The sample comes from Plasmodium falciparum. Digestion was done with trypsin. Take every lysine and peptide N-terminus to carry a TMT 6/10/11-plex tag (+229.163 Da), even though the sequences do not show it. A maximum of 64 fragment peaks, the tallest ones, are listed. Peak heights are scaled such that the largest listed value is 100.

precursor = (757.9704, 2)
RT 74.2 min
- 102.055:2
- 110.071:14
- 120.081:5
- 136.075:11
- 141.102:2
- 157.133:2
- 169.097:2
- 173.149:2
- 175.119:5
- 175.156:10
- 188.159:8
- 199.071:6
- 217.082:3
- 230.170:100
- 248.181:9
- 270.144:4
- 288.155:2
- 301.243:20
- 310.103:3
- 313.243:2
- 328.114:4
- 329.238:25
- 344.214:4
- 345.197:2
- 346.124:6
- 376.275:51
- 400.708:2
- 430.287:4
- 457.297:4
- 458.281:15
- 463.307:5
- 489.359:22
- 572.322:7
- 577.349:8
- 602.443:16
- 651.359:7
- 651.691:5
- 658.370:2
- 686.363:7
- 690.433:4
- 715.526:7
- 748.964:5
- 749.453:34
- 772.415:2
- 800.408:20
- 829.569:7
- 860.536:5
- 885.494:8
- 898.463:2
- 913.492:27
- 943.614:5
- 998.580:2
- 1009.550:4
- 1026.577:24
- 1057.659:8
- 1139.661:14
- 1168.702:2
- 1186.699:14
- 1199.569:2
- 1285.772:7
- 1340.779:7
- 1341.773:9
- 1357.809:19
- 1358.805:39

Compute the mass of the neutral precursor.
1513.926 Da, found by subtracting 1.00728 from the m/z and multiplying the difference by 2.

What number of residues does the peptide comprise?
Number of residues: 9.

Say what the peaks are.
immonium E	102.055
cleaved tag	230.170
a1	301.243
b1	329.238
y1	376.275
a2	430.287
b2	458.281
y2	489.359
b3	572.322
y3	602.443
a4	658.370
b4	686.363
y4	715.526
precursor-H2O++	748.964
precursor-NH3++	749.453
a5	772.415
b5	800.408
y5	829.569
a6	885.494
b6	913.492
y6	943.614
a7	998.580
b7-NH3	1009.550
b7	1026.577
y7	1057.659
b8	1139.661
y8	1186.699

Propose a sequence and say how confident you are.
* VENNNLLLK [99%]

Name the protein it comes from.
Protein PFC0760c (PFC0760c, O77384), residues 1395 to 1403.